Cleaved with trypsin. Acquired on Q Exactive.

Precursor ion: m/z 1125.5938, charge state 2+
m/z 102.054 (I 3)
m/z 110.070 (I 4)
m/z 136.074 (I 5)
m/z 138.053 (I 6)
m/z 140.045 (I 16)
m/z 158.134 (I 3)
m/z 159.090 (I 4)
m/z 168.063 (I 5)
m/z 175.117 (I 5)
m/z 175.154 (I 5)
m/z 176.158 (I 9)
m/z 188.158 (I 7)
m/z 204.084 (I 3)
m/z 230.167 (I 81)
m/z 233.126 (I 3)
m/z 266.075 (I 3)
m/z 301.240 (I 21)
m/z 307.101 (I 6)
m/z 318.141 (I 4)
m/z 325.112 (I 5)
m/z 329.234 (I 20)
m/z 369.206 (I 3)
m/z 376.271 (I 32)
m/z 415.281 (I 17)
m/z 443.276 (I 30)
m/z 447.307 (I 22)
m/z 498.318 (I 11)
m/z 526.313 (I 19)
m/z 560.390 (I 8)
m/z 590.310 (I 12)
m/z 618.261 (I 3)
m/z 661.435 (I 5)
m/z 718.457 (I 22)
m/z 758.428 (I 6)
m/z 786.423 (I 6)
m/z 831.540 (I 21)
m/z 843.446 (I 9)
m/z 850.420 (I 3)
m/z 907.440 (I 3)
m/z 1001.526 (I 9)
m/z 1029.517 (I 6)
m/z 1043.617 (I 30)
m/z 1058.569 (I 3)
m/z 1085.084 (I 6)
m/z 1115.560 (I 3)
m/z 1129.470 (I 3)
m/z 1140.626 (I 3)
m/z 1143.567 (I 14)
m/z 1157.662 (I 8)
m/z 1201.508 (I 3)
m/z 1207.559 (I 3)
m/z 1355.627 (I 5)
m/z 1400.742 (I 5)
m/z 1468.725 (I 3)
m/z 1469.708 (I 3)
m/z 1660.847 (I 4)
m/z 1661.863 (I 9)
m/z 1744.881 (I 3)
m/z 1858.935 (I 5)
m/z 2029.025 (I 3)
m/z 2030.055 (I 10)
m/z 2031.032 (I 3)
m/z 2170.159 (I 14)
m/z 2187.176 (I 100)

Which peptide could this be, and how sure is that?
[TMT6plex]-VNM[Oxidation]PYGWNPDIGTLAK[TMT6plex] (confidence 99%)

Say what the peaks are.
| m/z | ion |
|---|---|
| 376.27 | y1 |
| 447.31 | y2 |
| 560.39 | y3 |
| 661.44 | y4 |
| 718.46 | y5 |
| 831.54 | y6 |
| 1043.62 | y8 |
| 1157.66 | y9 |
| 329.23 | b1 |
| 443.28 | b2 |
| 590.31 | b3 |
| 850.42 | b5 |
| 907.44 | b6 |
| 1207.56 | b8 |
| 1140.63 | y9-17 |
| 526.31 | b3-64 |
| 786.42 | b5-64 |
| 843.45 | b6-64 |
| 1029.52 | b7-64 |
| 1143.57 | b8-64 |
| 1468.73 | b11-64 |
| 301.24 | a1 |
| 415.28 | a2 |
| 318.14 | int PYG |
| 618.26 | int PYGWN |
| 136.07 | imm. Y |
| 159.09 | imm. W |
| 230.17 | whole tag |